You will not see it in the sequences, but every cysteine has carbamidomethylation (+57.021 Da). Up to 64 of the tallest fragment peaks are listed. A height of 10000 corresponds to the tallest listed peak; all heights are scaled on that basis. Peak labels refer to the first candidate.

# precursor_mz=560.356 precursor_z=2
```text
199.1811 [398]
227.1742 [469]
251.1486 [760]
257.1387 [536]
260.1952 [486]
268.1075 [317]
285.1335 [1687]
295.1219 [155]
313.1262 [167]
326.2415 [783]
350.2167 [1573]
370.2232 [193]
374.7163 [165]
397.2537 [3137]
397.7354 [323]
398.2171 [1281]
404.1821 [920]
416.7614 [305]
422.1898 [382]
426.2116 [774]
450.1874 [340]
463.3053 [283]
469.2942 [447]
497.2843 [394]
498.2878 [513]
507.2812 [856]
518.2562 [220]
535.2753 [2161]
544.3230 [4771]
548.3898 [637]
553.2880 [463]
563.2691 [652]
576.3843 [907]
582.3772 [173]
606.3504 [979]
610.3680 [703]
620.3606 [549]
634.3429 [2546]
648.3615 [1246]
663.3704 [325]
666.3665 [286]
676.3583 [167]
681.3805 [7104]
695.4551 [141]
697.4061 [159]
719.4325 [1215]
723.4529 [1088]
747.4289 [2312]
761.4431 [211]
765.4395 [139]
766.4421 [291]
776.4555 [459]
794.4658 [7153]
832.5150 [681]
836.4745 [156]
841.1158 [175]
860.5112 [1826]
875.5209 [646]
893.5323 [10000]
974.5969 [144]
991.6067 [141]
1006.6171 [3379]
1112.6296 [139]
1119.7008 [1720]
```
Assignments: 199.18 a2+ | 227.17 b2+ | 251.15 internal LH | 257.14 internal HF-CO | 260.20 y2+ | 285.13 internal HF | 326.24 b3+ | 350.22 internal VLH | 397.25 y3+ | 397.74 y6++ | 398.22 internal LHF | 422.19 internal HFH | 497.28 internal VLHF | 535.28 internal LHFH | 544.32 y4+ | 548.39 a5+ | 576.38 b5+ | 681.38 y5+ | 695.46 a6+ | 723.45 b6+ | 794.47 y6+ | 832.52 a7+ | 860.51 b7+ | 893.53 y7+ | 1006.62 y8+ | 1119.70 precursor+
Assignment: IIVLHFHLK
Match confidence: very high
Other possibilities: nothing close
PTMs: none | Matched intensity: 73% | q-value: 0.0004 | Measured neutral mass: 1118.697 Da | Order not shown by the fragments: L8-K9

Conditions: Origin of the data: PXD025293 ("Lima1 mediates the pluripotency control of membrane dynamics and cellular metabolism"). The sample was taken from Mus musculus. The study examines the role of Lima1 in mouse embryos and pluripotent stem cells, including its control by the naive pluripotency circuit and its function in membrane blebbing and mitochondrial energetics. This proteomics dataset identifies potential Lima1 interactors by proximity-dependent biotinylation followed by enrichment of biotinylated peptides. Sample details: treatment: proximity-dependent biotinylation of Lima1 interactors; extract: anti-biotin antibody enrichment of biotinylated peptides. Proteins were proteolysed with trypsin. The peptides were measured on timsTOF Pro. Fragment peaks have been charge-reduced to 1+ wherever their charge could be determined.